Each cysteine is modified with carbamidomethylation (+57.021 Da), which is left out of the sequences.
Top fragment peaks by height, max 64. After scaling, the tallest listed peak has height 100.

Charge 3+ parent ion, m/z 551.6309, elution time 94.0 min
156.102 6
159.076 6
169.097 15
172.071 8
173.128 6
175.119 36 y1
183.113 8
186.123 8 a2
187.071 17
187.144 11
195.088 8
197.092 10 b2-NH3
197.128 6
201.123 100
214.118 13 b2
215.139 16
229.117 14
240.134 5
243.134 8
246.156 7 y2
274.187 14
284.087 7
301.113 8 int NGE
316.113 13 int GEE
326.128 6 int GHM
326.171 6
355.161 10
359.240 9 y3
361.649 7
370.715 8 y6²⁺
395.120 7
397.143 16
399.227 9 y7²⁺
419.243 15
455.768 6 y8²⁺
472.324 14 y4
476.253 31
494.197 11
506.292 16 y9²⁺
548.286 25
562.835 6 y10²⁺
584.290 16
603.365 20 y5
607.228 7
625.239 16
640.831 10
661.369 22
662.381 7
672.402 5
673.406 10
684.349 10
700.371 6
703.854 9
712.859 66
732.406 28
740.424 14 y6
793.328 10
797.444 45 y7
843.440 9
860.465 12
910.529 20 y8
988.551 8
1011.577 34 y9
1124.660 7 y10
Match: VNGEEITLGHMIIAR
ID confidence: confident
Not ruled out: none found
Precursor mass error: -0.4 ppm
Matched intensity: 33%
Source protein: Parvulin-like PPIase (SPO0058, Q5LWL7)
Species: Ruegeria pomeroyi
Order not shown by the fragments: V1-N2, G3-E5
Likely also present: MPHGSDPAQALEMLR, charge 3, m/z 551.60; its peaks: y3 419.24, y4 548.29, b6 625.24, y5 661.37, y6 732.41, b8 793.33, y7 860.47

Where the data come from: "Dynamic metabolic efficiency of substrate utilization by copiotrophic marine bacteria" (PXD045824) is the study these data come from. Species listed for the study: Alteromonas macleodii and Ruegeria pomeroyi DSS-3. Recorded for this sample: strain: DSS-3; material: cells; medium: acetate. Digest: trypsin. Spectrometer: Orbitrap Fusion.